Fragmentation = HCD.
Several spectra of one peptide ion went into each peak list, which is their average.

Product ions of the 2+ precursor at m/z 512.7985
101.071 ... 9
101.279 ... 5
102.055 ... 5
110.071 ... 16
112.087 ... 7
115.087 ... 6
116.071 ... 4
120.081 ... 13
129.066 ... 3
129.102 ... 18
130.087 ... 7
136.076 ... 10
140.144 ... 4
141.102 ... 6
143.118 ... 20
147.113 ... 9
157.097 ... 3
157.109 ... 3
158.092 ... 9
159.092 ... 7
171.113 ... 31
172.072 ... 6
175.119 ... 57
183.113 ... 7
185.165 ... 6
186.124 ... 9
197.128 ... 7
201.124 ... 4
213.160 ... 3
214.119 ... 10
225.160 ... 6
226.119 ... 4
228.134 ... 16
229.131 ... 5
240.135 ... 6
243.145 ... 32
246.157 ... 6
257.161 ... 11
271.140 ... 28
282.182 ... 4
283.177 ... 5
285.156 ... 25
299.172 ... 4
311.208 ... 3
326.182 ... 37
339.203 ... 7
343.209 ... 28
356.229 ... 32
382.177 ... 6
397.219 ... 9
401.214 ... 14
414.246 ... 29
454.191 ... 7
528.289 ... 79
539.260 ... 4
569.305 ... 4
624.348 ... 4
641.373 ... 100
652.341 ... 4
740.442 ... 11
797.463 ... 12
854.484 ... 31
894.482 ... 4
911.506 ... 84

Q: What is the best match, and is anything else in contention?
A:
* LGGGVINAPAR: 0.99

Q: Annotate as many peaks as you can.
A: y1 (175.119); y2 (246.157); y3 (343.209); y4 (414.246); y5 (528.289); y6 (641.373); y7 (740.442); y8 (797.463); y9 (854.484); y10 (911.506); b2 (171.113); b3 (228.134); b4 (285.156); y1-H2O (157.109); y1-NH3 (158.092); y2-NH3 (229.131); y3-NH3 (326.182); y4-NH3 (397.219); y6-NH3 (624.348); y10-NH3 (894.482); a2 (143.118); a4 (257.161); int GV-CO (129.102); int GV (157.097); int GGG (172.072); int VI-CO (185.165); int VI (213.160); int GGV (214.119); int APA (240.135); int GGGV (271.140); int INA (299.172); imm. R-NH3 (112.087)

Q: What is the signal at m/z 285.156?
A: m/z 285.156 is labelled b4, which refers to the first 4 residues (LGGG), charge 1+.

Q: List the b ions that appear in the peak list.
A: b2, b3 and b4.